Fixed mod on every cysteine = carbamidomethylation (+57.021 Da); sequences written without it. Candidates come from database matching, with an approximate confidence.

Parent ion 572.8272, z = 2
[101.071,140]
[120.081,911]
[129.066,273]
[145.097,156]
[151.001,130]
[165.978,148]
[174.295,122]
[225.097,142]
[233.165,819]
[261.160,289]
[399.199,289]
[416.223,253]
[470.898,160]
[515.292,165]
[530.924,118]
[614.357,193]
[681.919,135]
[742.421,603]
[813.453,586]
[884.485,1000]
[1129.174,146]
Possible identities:
- FLAAGAVVPGSR	firm, 99%
PTMs: none; Monoisotopic mass: 1143.6400 Da; Precursor error: -0.2 ppm; Share of listed intensity explained: 81%; Bond coverage: 6 of 11; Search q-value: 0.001; Observed mass: 1143.640 Da; Termini: one end was not made by the enzyme; Order not shown by the fragments: F1-L2, G5-A6, P9-R12
Peak identities: 884.485 = y10, 120.081 = imm(F), 233.165 = a2, 742.421 = y8, 813.453 = y9, 399.199 = y4-17, 261.160 = b2, 129.066 = int. AG, 416.223 = y4, 614.357 = y6, 515.292 = y5, 101.071 = int. AG-28

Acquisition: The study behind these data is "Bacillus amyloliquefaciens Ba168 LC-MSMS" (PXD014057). Source organism: Bacillus amyloliquefaciens. Shotgun proteomic profiling of the secreted proteins of the biocontrol strain Bacillus amyloliquefaciens Ba168 to identify antimicrobial proteins active against apple blue mold (Penicillium expansum). A single culture supernatant protein sample was analysed; no comparative groups. Recorded for this sample: strain: Ba168 (CGMCC 6462); material: culture supernatant proteins; medium: inorganic nitrogen medium (glucose, ammonium sulfate); time: 72 h; extract: ammonium sulfate precipitate, tryptic digest. Proteins were cut into peptides with trypsin. The instrument was Q Exactive.